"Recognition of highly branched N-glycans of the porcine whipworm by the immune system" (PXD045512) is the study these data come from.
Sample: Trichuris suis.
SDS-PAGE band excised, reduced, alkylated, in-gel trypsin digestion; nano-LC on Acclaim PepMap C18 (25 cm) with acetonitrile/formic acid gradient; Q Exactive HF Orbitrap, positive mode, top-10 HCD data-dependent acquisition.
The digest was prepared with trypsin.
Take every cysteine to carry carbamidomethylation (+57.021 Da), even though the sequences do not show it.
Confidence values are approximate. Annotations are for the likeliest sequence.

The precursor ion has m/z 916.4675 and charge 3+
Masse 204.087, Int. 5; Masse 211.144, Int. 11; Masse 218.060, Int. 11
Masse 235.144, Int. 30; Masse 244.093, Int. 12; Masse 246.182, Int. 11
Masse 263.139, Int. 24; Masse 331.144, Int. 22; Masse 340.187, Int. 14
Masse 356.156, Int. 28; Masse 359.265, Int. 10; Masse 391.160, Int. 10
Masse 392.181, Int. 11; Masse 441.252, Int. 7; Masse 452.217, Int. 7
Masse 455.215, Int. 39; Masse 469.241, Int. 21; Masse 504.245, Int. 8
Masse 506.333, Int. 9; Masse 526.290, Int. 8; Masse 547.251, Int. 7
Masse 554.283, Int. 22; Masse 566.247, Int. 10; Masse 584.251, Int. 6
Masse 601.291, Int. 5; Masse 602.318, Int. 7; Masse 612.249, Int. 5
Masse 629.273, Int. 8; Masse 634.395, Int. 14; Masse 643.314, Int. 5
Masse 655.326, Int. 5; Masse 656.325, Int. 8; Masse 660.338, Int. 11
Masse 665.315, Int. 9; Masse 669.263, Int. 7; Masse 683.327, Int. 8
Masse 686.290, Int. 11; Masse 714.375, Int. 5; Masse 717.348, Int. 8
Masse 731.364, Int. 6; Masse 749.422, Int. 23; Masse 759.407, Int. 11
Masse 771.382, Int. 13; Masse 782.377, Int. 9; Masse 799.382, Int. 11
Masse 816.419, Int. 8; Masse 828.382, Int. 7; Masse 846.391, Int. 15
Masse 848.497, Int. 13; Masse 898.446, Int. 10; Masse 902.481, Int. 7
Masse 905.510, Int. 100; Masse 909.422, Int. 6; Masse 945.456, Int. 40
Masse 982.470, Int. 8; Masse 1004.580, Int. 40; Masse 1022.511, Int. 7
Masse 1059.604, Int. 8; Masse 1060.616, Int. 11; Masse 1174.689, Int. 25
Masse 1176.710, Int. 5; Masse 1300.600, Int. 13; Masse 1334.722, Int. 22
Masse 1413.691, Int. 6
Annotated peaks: 211.14: internal PI, 218.06: internal CG, 235.14: a2, 244.09: internal DQ, 246.18: y2, 263.14: b2, 331.14: internal ICG, 340.19: internal EPI, 356.16: internal PSGN, 359.27: y3, 391.16: internal DQF, 392.18: b3, 455.22: internal PIED, 469.24: internal PSGNI, 504.25: internal DQFL, 506.33: y4, 554.28: internal PIEDV, 602.32: b5, 629.27: internal PSGNIC, 634.40: y5, 731.36: b6, 749.42: y6, 828.38: b7-H2O, 846.39: b7, 848.50: y7, 905.51: y8, 945.46: b8, 1004.58: y9, 1174.69: y11, 1300.60: b12, 1334.72: y12, 1413.69: b13
Candidate peptides:
- YVEPIEDVPSGNICGLVGVDQFLVK: 0.99
Precursor mass error: -2.9 ppm
Protein: Tr-type G domain-containing protein (M513_12817, A0A085NTN8)
Protein positions: 451-475
Organism: Trichuris suis
Precursor neutral mass: 2746.381 Da
Stretches of unproven order: Y1-V2, P4-I5, P9-N12, G15-L16, V24-K25